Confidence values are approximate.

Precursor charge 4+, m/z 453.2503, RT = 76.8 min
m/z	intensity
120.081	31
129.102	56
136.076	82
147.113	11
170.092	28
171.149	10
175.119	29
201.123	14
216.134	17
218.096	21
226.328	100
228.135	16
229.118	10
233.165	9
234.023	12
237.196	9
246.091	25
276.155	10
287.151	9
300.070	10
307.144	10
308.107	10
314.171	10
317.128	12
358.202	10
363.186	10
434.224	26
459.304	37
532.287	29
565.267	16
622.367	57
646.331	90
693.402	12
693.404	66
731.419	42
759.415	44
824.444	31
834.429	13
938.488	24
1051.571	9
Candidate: FRLDNLLNMAYGVKR [secure]
Mods: none; Calculated mass: 1808.9720 Da; Precursor error: +0.1 ppm; Matched intensity: 64%; Cleavages seen: 9 of 14; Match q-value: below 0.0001
Annotated peaks:
120.081	31	imm. F
129.102	56	?
136.076	82	imm. Y
147.113	11	?
170.092	28	?
171.149	10	?
175.119	29	y1
201.123	14	internal LD-CO
216.134	17	?
218.096	21	internal NM-CO
226.328	100	?
228.135	16	internal NL
229.118	10	internal LD
233.165	9	?
234.023	12	?
237.196	9	?
246.091	25	internal NM
276.155	10	?
287.151	9	b2-NH3
300.070	10	?
307.144	10	?
308.107	10	?
314.171	10	?
317.128	12	internal NMA
358.202	10	?
363.186	10	?
434.224	26	?
459.304	37	y4
532.287	29	b4
565.267	16	?
622.367	57	y5
646.331	90	b5
693.402	12	?
693.404	66	y6
731.419	42	a6
759.415	44	b6
824.444	31	y7
834.429	13	?
938.488	24	y8
1051.571	9	y9

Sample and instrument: The analysed material came from Rattus norvegicus. Recorded for this sample: strain: Brown Norway; material: visual cortex; treatment: orchiectomy. The protease used was trypsin. Analysis was carried out on Orbitrap Exploris 480.